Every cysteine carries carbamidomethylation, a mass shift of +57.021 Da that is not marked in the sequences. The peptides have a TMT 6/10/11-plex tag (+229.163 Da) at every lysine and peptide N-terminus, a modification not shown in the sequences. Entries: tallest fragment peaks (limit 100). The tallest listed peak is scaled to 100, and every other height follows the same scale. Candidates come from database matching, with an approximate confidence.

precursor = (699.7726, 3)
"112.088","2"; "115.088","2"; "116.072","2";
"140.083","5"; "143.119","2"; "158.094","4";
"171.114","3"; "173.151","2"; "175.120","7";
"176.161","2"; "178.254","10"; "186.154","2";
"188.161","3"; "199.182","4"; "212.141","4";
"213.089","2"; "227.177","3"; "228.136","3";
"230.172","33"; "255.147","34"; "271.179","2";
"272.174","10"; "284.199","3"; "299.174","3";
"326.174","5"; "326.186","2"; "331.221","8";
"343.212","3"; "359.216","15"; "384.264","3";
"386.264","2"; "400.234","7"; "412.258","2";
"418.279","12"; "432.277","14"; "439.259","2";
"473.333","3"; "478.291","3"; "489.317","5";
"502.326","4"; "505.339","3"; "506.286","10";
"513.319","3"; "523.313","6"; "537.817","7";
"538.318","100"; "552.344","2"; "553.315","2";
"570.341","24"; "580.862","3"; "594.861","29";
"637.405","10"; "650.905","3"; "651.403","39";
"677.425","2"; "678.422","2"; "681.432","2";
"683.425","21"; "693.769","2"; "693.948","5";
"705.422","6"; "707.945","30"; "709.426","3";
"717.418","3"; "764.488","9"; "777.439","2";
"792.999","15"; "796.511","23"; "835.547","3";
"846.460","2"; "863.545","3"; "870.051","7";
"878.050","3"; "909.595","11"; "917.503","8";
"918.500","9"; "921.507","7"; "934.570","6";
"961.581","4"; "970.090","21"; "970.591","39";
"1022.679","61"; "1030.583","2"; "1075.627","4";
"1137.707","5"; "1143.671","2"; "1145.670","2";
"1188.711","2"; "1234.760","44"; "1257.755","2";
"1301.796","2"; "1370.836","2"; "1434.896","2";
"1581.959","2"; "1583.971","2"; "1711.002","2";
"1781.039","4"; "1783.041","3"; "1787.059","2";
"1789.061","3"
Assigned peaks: {"y_1 +R": 175.120, "y_2 +P": 272.174, "y_3 +A": 343.212, "y_4 +G": 400.234, "y_5 +L": 513.319, "y_6 +G": 570.341, "y_7 +I": 683.425, "y_8 +L": 796.511, "y_9 +L": 909.595, "y_10 +L": 1022.679, "y_11 +D": 1137.707, "y_12 +P": 1234.760, "y_12^3": 412.258, "y_14^2 +FK": 870.051, "b_1 +E": 359.216, "b_2 +F": 506.286, "b_3 +K": 863.545, "b_3^2": 432.277, "b_5 +PD": 1075.627, "b_5^2": 538.318, "b_6 +L": 1188.711, "b_6^2": 594.861, "b_7 +L": 1301.796, "b_7^2": 651.403, "b_8^2 +L": 707.945, "b_9^2 +I": 764.488, "b_10^2 +G": 792.999, "b_12^2 +LG": 878.050, "y_1-17": 158.094, "y_2-17": 255.147, "y_3-17": 326.186, "y_6-17": 553.315, "a_1": 331.221, "a_2": 478.291, "a_3": 835.547, "precursor-18^3": 693.769, "IG-28 internal": 143.119, "IG internal": 171.114, "LL-28 internal": 199.182, "PD internal": 213.089, "LL internal": 227.177, "GLG internal": 228.136, "LIG internal": 284.199, "GLGA internal": 299.174, "PDL internal": 326.174, "PDLL internal": 439.259, "FK internal": 505.339, "PDLLL internal": 552.344, "FKPD internal": 717.418, "imm(R-17)": 112.088, "tag ion": 230.172}
Proposed peptide: EFKPDLLLIGLGAPR
How sure: 99%
Mods: only the fixed ones
Chemical formula: C93[13C]8H167N21[15N]2O24
Explained intensity: 73%
Bonds covered: 14 of 14

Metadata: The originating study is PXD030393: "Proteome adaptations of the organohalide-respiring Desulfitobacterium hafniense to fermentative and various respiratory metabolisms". The sample analysed here came from Desulfitobacterium hafniense DCB-2. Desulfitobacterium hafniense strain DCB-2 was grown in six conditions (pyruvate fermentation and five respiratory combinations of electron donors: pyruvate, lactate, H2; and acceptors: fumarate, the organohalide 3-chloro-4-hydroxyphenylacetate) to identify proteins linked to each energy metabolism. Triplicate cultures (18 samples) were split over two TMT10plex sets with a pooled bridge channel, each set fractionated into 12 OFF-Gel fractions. Digestion protease: trypsin. How were the spectra acquired? On Orbitrap Fusion Lumos, using HCD.